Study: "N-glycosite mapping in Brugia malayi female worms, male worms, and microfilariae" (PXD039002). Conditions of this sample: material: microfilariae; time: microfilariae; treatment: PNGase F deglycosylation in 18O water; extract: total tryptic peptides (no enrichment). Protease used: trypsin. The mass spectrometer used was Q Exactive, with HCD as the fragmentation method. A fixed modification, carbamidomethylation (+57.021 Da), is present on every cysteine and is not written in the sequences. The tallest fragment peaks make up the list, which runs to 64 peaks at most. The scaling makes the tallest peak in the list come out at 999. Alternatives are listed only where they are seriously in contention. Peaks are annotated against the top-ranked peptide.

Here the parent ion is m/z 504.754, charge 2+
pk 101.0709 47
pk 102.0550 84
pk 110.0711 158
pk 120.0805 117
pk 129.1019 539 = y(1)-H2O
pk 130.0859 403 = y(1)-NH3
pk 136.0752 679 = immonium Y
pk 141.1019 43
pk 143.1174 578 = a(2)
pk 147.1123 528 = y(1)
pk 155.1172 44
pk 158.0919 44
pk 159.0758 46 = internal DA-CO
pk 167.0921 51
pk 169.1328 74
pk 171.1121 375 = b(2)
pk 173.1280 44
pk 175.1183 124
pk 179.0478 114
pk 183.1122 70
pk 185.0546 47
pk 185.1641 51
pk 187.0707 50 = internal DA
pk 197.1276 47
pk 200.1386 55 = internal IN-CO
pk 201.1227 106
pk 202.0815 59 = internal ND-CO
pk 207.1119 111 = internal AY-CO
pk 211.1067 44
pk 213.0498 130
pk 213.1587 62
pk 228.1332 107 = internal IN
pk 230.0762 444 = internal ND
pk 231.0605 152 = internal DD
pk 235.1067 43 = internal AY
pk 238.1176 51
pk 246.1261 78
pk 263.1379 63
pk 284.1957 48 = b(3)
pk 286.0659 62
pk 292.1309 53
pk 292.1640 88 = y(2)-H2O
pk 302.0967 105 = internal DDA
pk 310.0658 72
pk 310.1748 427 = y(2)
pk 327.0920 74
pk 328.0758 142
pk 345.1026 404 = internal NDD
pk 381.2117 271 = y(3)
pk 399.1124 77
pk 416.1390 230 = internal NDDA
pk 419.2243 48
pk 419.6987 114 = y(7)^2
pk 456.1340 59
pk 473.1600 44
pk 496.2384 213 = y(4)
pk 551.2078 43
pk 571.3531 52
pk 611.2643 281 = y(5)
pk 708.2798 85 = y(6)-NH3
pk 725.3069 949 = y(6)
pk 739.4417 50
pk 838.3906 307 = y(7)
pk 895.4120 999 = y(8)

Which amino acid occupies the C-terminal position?
Residue: lysine (K).

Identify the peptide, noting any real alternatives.
1) LGINDDAYK (prob. 0.99)

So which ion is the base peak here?
The annotation at m/z 895.4120 is y(8), which stands for the last 8 residues (GINDDAYK), charge 1+.

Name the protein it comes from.
alpha-glucosidase (Bma-atgp-2, A0A0H5SMG8), residues 284 to 292.

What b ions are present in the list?
b2 and b3.

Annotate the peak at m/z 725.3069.
The ion observed at m/z 725.3069 is y(6). It represents the last 6 residues (NDDAYK), charge 1+.